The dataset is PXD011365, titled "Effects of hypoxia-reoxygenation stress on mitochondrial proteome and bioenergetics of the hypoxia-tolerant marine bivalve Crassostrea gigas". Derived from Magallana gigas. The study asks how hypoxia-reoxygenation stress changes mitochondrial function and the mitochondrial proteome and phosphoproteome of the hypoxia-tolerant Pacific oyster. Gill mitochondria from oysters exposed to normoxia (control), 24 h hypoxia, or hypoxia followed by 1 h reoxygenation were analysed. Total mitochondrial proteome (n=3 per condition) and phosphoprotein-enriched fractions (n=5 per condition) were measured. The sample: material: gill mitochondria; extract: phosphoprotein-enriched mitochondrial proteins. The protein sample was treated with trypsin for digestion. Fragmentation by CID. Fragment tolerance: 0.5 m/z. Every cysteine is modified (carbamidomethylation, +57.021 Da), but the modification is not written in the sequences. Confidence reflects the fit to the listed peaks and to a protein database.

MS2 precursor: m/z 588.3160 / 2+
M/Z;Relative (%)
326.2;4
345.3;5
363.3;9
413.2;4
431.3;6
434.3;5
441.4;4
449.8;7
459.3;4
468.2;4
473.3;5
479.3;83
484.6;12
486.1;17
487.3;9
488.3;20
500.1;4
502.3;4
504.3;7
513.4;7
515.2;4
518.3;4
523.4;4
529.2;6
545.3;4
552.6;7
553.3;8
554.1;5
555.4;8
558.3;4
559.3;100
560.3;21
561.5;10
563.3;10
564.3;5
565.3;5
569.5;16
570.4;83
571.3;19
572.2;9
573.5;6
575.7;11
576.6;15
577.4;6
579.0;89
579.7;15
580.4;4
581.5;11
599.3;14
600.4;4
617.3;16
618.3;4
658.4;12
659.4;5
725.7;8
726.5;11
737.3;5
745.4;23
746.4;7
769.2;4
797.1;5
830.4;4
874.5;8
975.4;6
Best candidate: LSTESVPSTVR
Chance of being right: 99%
Lower-ranked matches: n/a
Modifications: none
Molecular formula: C49H86N14O19
Calculated monoisotopic mass: 1174.6194 Da
Error: -1.6 ppm
Matched intensity: 50%
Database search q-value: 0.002
Order not fixed by the main ion series: L1-S2, T3-E4, P7-R11
Annotation:
b4-H2O 413.2
b4 431.3
y9-H2O++ 479.3
y9++ 488.3
b5 518.3
y5 559.3
y5 iso1 560.3
parent-H2O++ 579.0
b6-H2O 599.3
b6-H2O iso1 600.4
b6 617.3
b6 iso1 618.3
y6 658.4
y6 iso1 659.4
y7 745.4
y7 iso1 746.4
y9 975.4